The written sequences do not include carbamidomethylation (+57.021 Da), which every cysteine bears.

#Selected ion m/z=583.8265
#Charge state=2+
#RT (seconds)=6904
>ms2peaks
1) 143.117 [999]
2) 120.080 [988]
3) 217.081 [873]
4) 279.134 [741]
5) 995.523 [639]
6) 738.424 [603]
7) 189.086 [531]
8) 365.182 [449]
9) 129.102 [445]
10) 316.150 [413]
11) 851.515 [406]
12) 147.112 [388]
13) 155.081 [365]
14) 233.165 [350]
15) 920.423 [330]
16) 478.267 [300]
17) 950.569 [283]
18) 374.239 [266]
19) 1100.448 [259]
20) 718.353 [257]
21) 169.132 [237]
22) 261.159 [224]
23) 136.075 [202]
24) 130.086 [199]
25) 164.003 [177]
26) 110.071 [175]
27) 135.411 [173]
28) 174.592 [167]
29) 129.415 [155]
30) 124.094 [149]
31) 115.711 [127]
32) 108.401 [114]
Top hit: SEVILFIMSK
Match confidence: near certain
Mods: none
Elemental formula: C54H91N11O15S
Share of listed intensity explained: 54%
Cleavages seen: 6 of 9
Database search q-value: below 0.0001
Observed mass: 1165.638 Da
Residues the ladder does not order: S1-E2, L5-F6, M8-S9
Matched peaks:
120.080: imm. F
129.102: y1-18
130.086: y1-17
147.112: y1
189.086: a2
217.081: b2
233.165: int. LF-28
261.159: int. LF
316.150: b3
365.182: y3
478.267: y4
738.424: y6
851.515: y7
950.569: y8

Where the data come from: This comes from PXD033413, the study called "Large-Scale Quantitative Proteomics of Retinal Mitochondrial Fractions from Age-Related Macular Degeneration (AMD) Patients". Sample source (organism): Homo sapiens. Sample conditions: material: retinal pigment epithelium, organelle-enriched fraction; clinical group: early AMD (Minnesota Grading System stage 2). Digestion of the proteins employed trypsin. Note that the instrument was Orbitrap Fusion Lumos.